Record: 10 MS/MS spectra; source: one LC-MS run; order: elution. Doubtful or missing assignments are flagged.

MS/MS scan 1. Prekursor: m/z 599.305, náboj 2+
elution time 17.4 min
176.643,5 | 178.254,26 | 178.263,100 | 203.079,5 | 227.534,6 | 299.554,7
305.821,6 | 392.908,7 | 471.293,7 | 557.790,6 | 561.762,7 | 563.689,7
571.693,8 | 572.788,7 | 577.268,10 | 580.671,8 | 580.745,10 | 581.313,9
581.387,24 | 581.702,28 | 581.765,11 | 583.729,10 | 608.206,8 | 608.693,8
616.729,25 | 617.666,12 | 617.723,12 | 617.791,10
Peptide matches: none found
Measured neutral mass: 1196.595 Da

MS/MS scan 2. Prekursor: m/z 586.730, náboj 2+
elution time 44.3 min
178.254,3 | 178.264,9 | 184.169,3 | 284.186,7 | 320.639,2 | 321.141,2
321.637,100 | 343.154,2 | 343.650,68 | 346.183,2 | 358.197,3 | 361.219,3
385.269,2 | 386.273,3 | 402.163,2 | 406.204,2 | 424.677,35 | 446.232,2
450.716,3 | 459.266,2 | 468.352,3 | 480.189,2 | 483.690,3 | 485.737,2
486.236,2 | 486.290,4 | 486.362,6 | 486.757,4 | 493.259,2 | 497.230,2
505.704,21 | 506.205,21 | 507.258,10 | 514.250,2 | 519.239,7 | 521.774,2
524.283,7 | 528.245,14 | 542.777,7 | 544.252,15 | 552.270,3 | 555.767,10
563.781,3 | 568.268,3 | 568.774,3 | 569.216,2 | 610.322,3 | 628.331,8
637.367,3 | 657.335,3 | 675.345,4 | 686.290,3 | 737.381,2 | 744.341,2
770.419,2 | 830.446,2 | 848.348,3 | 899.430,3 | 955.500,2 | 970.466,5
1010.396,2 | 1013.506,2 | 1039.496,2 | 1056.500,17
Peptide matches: no reliable match
Measured neutral mass: 1171.445 Da

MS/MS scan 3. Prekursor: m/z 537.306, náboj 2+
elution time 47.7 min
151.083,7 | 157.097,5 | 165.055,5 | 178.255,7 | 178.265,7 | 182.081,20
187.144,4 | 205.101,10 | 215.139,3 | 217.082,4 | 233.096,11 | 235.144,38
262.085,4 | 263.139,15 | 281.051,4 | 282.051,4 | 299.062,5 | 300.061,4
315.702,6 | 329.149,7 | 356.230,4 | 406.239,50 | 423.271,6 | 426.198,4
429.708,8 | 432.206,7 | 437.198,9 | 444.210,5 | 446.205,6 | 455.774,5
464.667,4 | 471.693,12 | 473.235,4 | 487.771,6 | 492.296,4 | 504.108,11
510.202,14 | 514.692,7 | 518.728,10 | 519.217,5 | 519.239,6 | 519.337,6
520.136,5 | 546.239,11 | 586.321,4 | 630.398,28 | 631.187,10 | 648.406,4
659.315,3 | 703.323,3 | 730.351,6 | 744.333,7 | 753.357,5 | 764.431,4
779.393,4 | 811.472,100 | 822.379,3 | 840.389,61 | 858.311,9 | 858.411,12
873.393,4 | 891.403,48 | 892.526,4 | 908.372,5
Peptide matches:
1. VYPKYLKY (confidence 90%)
Modifications: none
Molecular formula: C55H80N10O12
Calculated mass: 1072.5957 Da
Bond coverage: 5 of 7
Source protein: Dedicator of cytokinesis protein 9 (DOCK9, Q9BZ29)
Residues: 645-652
Measured neutral mass: 1072.597 Da
Residues the ladder does not order: P3-K4, Y5-L6
Identified fragments: 182.081 y1, 235.144 a2, 263.139 b2, 406.239 y6²⁺, 487.771 y7²⁺, 586.321 y4, 630.398 internal PKYLK, 764.431 b6, 811.472 y6, 892.526 b7
Apparently also in the isolation window: TMSSSHLFY, 2+, precursor 536.74. Ions: 233.096 b2, 329.149 y2, 744.333 b7, 753.357 y6, 840.389 y7, 891.403 b8

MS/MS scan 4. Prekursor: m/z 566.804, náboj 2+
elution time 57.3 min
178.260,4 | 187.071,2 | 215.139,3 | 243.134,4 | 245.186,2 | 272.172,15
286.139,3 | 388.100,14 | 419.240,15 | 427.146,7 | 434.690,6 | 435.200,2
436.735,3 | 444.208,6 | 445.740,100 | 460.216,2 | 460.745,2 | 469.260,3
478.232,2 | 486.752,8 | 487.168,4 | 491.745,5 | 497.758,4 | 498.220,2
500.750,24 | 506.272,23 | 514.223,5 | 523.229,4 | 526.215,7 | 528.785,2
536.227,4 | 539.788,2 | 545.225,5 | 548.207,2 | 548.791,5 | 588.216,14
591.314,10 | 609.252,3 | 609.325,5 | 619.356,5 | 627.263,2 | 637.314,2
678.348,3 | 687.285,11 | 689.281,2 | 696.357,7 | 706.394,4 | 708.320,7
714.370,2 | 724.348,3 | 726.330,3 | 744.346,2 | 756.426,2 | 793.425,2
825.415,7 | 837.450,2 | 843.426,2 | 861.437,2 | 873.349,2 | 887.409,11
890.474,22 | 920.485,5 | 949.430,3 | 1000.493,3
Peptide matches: unassigned
Measured neutral mass: 1131.593 Da

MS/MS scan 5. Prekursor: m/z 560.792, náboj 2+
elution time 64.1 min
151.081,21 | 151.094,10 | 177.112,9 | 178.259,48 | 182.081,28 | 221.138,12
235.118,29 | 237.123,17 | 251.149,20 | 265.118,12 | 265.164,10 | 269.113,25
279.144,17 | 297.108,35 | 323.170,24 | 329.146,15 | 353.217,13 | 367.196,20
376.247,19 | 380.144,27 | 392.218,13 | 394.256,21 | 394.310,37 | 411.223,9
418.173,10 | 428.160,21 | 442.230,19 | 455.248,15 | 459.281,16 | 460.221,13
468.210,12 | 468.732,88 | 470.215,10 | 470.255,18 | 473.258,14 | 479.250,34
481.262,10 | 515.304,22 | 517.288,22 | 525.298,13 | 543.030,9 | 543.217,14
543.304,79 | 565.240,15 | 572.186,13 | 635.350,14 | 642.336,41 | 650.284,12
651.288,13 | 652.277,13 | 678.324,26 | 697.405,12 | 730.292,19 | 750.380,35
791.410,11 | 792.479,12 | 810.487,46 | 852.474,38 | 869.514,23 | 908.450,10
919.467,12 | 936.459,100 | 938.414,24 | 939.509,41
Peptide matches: no peptide assigned
Measured neutral mass: 1119.569 Da

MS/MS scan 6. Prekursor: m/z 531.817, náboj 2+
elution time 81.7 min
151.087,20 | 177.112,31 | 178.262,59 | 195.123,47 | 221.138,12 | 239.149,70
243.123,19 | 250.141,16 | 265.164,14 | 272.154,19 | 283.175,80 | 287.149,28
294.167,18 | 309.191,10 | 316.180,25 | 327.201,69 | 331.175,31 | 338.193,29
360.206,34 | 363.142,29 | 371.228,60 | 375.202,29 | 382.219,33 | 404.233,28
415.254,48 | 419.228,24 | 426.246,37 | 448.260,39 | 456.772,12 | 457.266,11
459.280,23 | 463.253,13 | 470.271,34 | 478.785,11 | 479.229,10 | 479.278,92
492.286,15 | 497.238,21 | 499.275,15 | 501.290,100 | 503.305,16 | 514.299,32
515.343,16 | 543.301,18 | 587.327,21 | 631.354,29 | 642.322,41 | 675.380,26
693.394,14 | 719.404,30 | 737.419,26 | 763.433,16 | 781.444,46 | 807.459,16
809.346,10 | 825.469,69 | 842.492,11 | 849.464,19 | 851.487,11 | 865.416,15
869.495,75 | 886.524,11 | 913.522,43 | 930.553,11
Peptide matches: not identified
Measured neutral mass: 1061.619 Da

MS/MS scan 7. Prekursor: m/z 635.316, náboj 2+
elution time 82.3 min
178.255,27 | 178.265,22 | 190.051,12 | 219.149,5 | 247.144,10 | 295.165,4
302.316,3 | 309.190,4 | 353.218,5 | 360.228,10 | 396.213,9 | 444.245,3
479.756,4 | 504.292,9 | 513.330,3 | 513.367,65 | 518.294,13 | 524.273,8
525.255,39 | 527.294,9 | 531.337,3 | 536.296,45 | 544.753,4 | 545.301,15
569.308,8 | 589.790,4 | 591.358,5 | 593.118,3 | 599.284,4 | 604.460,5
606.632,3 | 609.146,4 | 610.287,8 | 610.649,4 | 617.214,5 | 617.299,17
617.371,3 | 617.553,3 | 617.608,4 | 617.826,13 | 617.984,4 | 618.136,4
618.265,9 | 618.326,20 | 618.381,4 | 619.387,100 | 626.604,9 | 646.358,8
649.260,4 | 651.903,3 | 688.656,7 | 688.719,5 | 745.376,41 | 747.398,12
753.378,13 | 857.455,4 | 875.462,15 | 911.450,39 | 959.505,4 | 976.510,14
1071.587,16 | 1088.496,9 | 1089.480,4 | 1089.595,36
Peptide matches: no confident match
Measured neutral mass: 1268.617 Da

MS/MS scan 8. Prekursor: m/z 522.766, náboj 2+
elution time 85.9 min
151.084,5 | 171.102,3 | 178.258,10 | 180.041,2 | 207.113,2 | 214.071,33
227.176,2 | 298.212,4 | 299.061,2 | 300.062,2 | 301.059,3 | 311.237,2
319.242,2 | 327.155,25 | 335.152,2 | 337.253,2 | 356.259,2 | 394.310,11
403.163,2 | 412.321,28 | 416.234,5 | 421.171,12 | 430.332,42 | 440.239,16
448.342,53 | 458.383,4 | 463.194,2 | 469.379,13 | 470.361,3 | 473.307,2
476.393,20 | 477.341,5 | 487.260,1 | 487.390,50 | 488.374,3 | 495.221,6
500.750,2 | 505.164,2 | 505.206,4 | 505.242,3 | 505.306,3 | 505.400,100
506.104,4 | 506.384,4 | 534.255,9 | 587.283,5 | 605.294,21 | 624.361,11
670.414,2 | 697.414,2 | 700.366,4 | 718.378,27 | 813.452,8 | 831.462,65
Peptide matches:
1. SSGLLM[Oxidation]HQR (confidence 40%)
2. something else (confidence 60%)
Measured neutral mass: 1043.517 Da
Identified fragments: 440.239 y3, 587.283 y4, 605.294 b6, 700.366 y5, 813.452 y6

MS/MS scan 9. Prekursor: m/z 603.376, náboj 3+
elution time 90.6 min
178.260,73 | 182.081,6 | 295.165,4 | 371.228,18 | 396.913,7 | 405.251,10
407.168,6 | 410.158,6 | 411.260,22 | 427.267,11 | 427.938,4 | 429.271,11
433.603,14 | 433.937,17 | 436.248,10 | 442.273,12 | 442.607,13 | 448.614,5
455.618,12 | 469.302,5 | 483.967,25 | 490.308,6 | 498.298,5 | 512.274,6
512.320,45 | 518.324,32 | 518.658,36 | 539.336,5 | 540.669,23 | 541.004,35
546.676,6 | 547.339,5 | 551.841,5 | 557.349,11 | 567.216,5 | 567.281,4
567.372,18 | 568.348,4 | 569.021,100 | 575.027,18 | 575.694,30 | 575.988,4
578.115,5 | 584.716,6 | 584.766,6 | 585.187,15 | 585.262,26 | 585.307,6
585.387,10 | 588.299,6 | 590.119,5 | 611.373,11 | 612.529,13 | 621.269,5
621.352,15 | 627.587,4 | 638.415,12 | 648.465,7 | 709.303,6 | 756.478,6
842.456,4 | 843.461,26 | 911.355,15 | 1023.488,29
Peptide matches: no peptide assigned
Measured neutral mass: 1807.106 Da

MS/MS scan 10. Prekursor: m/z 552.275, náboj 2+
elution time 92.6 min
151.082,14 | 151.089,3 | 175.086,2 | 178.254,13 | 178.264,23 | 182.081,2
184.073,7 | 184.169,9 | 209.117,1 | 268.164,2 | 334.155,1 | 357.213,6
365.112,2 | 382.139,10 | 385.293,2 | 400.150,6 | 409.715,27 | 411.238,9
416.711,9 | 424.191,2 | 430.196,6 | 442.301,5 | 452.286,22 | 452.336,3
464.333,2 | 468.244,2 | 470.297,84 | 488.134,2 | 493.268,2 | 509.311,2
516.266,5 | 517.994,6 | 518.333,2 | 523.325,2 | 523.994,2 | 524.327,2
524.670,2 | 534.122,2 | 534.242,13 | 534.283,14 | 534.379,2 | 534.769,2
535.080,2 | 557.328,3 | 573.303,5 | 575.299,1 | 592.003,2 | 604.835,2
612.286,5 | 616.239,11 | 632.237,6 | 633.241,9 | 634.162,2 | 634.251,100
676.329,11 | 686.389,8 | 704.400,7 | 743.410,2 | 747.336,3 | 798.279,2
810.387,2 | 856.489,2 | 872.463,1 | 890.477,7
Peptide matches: unknown
Measured neutral mass: 1102.535 Da

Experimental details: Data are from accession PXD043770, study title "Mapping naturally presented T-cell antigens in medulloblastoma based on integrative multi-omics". This one is from Homo sapiens. Immunopeptidomics atlas of medulloblastoma: HLA class I and class II peptides were immunoprecipitated from tumors of patients and sequenced by LC-MS/MS to find tumor-associated antigens, compared against a benign immunopeptidome database and integrated with transcriptomic and epigenetic data. Each tumor gives HLA class I and, for some, class II eluates, often with repeated injections. These are peptides measured without any protease digest. Which instrument and fragmentation? Orbitrap Fusion Lumos and CID.